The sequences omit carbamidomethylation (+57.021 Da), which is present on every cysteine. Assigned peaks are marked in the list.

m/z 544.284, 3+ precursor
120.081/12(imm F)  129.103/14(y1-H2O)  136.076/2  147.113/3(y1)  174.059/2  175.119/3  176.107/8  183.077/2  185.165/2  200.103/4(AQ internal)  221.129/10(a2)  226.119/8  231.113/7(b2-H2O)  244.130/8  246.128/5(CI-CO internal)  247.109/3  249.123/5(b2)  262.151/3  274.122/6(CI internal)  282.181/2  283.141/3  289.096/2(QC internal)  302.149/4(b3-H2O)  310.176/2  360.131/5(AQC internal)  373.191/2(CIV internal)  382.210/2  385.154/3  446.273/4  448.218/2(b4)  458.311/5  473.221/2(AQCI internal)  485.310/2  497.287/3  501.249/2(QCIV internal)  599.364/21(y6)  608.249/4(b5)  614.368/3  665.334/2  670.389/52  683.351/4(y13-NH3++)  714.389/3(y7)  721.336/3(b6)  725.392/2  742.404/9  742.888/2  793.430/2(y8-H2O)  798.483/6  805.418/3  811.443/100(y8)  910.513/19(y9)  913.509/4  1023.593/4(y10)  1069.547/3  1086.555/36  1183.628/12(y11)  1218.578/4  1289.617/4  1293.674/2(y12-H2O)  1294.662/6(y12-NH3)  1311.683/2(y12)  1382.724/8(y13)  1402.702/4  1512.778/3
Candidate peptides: {"FTAQCIVPDGRPAAK": "99%"}
PTMs: only the fixed ones | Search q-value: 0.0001 | Protein: Fasciclin-3 isoform X1 (LOC113502553, A0A7E5WGW6) | Position in protein: 140-154 | Neutral mass: 1629.830 Da | Residues the ladder does not order: F1-T2, G10-A14

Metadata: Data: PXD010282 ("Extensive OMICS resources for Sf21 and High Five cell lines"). The study covers Spodoptera frugiperda and Trichoplusia ni. The sample: strain: High Five; material: cells; extract: tryptic peptides, high pH reversed-phase prefractionated; method: MaxQuant Andromeda peak list, HCD FTMS. enzyme=trypsin. Multiply charged fragments may be listed at their singly charged m/z, since the data were charge-deconvoluted.